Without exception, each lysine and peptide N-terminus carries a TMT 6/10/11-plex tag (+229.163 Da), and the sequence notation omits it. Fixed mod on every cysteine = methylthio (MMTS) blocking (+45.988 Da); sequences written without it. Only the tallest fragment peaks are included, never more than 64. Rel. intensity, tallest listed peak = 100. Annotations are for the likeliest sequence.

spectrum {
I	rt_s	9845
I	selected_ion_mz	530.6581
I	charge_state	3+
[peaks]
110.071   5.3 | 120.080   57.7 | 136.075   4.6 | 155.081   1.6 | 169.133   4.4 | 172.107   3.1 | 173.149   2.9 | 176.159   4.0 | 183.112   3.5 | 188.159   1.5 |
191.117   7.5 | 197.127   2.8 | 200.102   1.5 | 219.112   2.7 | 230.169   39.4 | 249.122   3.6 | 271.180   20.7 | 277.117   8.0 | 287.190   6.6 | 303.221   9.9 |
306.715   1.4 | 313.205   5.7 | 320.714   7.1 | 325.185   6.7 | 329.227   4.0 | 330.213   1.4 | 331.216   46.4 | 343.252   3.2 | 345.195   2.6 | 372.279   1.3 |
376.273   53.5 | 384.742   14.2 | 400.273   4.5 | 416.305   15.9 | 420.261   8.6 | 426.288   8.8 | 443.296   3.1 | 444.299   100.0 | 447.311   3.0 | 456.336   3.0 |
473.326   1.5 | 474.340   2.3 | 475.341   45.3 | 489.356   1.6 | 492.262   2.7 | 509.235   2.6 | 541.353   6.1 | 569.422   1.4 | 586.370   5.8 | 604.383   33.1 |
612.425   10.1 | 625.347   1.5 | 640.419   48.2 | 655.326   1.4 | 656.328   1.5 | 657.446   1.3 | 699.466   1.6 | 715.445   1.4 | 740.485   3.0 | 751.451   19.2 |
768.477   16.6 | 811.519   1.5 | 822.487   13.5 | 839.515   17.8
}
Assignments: 376.273 is y1 +K, 475.341 is y2 +V, 604.383 is y3 +E, 751.451 is y4 +F, 822.487 is y5 +A, 331.216 is b1 +T, 444.299 is b2 +I, 541.353 is b3 +P, 640.419 is b4 +V, 768.477 is b5 +Q, 839.515 is b6 +A, 586.370 is y3-H2O, 426.288 is b2-H2O, 303.221 is a1, 416.305 is a2, 612.425 is a4, 740.485 is a5, 811.519 is a6, 169.133 is int. PV-CO, 172.107 is int. QA-CO, 191.117 is int. AF-CO, 197.127 is int. PV, 200.102 is int. QA, 219.112 is int. AF, 249.122 is int. FE-CO, 277.117 is int. FE, 325.185 is int. PVQ, 120.080 is imm F, 230.169 is cleaved tag
Ranking:
  TIPVQAFEVK (prob. 0.99)
Mods: only the fixed ones
Elemental formula: C69[13C]8H126N14[15N]2O19
Calculated mass: 1588.9594 Da
Share of listed intensity explained: 82%
Cleavages seen: 9 of 9
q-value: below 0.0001
Neutral mass: 1588.952 Da
Order not fixed by the main ion series: none

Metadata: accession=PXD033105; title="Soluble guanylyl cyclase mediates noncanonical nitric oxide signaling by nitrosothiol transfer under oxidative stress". Species in the dataset: Mus musculus and Rattus norvegicus. For digestion, trypsin was used. The instrument was Q Exactive HF.